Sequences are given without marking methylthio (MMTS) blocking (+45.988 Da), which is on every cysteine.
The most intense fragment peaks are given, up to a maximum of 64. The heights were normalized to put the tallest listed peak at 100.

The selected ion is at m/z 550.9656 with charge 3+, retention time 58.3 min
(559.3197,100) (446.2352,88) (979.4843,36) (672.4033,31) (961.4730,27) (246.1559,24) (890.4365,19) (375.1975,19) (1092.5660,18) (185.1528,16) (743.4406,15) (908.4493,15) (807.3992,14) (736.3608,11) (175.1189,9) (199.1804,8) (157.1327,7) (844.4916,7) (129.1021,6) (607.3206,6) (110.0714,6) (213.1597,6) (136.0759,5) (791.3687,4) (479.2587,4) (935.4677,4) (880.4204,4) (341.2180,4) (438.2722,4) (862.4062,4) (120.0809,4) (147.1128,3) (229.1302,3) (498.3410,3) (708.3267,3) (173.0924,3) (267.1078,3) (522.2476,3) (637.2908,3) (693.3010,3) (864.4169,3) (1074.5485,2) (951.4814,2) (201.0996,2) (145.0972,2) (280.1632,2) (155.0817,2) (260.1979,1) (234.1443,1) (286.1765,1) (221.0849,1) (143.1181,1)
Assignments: 175.12 y1, 246.16 y2, 375.20 y3, 446.24 y4, 559.32 y5, 280.16 y5++, 672.40 y6, 743.44 y7, 844.49 y8, 213.16 b2, 479.26 b4, 607.32 b5, 736.36 b6, 807.40 b7, 908.45 b8, 979.48 b9, 1092.57 b10, 229.13 y2-NH3, 890.44 b8-H2O, 961.47 b9-H2O, 1074.55 b10-H2O, 145.10 int. AT-CO, 155.08 int. AT-H2O, 173.09 int. AT, 267.11 int. EH, 286.18 int. TAI, 110.07 immonium H
Match: VLEHQEATAIIAEAR, 99%
PTMs: none
Error: +0.8 ppm
Backbone bonds with an ion: 12 of 14
Stretches of unproven order: V1-L2, E3-H4

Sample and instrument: Organism(s): Paramecium triaurelia. Recorded for this sample: strain: 51; material: whole cells; time: about 1.5 h before onset of autogamy; extract: anti-FLAG immunoprecipitation. The proteins had been digested by trypsin. The instrument was LTQ Orbitrap Elite.